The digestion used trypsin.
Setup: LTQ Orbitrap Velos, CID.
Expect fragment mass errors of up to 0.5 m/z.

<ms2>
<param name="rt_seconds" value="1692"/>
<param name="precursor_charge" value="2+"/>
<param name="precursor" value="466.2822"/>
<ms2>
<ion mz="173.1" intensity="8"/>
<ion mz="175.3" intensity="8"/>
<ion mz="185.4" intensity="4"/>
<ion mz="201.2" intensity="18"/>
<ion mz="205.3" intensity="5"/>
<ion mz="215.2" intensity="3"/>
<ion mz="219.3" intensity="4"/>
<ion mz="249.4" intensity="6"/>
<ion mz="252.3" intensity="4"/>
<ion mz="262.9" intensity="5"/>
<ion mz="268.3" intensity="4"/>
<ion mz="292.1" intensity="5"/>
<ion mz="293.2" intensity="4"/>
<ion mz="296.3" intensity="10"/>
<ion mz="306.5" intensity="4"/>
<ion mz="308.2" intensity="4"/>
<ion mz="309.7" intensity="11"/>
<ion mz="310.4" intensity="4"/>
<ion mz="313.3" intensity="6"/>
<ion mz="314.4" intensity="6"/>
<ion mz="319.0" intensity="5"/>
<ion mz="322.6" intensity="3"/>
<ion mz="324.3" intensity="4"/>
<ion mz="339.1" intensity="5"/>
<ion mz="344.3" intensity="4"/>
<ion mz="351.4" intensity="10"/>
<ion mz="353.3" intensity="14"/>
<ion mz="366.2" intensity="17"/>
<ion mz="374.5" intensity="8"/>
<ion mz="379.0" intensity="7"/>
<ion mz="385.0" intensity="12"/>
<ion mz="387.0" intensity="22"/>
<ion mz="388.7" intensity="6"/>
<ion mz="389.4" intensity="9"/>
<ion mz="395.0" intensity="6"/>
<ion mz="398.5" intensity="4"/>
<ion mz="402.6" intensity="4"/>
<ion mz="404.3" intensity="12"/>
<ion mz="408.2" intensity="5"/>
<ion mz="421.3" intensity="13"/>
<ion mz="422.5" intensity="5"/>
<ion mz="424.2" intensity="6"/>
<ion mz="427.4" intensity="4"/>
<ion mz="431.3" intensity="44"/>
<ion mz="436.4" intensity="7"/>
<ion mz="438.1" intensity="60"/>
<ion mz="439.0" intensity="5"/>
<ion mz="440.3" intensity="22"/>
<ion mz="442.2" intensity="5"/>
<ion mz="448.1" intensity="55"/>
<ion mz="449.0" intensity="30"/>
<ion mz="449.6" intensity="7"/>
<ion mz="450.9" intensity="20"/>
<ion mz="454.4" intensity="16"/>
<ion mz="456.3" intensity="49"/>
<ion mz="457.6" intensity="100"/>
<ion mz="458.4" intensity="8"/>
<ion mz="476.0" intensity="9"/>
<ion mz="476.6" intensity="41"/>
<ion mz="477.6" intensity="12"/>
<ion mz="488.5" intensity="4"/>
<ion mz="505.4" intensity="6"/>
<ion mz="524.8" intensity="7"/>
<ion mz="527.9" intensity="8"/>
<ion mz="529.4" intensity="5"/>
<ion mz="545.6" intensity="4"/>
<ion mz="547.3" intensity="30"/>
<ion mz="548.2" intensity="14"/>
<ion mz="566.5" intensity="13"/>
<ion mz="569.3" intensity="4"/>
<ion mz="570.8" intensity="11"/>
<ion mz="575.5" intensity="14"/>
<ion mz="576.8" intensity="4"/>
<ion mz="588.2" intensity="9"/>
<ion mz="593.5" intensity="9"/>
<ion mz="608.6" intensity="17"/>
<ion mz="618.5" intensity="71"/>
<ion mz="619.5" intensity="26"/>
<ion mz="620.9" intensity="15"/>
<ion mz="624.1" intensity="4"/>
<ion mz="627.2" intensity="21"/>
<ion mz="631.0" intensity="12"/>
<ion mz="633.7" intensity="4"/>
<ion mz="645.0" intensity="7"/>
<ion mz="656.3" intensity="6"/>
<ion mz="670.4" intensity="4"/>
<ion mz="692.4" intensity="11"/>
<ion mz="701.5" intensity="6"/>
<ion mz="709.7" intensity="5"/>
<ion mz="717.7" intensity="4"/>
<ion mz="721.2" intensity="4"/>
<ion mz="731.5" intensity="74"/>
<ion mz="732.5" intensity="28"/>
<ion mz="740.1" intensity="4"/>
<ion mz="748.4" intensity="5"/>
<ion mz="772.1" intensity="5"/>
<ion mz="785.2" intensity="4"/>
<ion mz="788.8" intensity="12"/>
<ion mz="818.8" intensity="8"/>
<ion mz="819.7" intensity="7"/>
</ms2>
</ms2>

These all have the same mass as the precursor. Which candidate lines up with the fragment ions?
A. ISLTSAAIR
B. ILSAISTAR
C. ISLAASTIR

(C)
The b and y ion matches total 9 for A, 8 for B and 13 for C.

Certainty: very strong
Ions assigned:
389.4  y3
547.3  y5
618.5  y6
731.5  y7
201.2  b2
314.4  b3
456.3  b5
529.4  y5-H2O
296.3  b3-H2O
457.6  p-H2O^2+
548.2  y5 isotope
619.5  y6 isotope
732.5  y7 isotope